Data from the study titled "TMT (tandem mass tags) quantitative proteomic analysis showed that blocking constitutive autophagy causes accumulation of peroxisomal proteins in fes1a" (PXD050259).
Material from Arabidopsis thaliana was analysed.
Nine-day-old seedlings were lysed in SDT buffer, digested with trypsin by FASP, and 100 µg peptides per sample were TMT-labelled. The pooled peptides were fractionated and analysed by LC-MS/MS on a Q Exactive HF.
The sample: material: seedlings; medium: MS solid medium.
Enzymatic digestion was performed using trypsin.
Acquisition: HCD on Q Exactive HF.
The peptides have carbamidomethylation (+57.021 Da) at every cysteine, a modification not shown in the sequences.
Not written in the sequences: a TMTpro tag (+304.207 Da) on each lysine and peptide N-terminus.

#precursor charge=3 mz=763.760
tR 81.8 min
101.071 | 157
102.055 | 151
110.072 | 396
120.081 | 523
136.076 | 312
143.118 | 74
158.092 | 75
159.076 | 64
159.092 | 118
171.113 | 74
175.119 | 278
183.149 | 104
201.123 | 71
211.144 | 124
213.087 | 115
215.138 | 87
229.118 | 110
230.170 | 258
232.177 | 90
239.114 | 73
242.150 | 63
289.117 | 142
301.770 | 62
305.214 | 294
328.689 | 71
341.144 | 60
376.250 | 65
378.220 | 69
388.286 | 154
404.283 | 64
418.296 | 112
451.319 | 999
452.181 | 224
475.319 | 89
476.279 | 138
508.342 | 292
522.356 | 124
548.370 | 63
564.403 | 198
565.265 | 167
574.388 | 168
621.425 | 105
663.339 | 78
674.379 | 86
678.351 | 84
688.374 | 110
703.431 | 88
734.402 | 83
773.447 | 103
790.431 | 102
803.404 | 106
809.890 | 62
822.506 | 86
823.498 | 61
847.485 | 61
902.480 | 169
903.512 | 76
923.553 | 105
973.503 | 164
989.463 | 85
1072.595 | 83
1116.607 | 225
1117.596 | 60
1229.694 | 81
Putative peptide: GNPTVEVDIHTSNGIK, near certain
Theoretical neutral mass: 2288.2622 Da; Intensity explained: 31%; Bond coverage: 9 of 15; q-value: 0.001; Precursor neutral mass: 2288.258 Da; Order taken from the database: G1-N2, P3-T4, V7-H10, S12-N13
What each peak is: Imm-E 102.06; Imm-H 110.07; tag ion 305.21; y1 451.32; b2 476.28; y2 564.40; y3 621.43; b4 674.38; b5 773.45; y5 822.51; b6 902.48; y6 923.55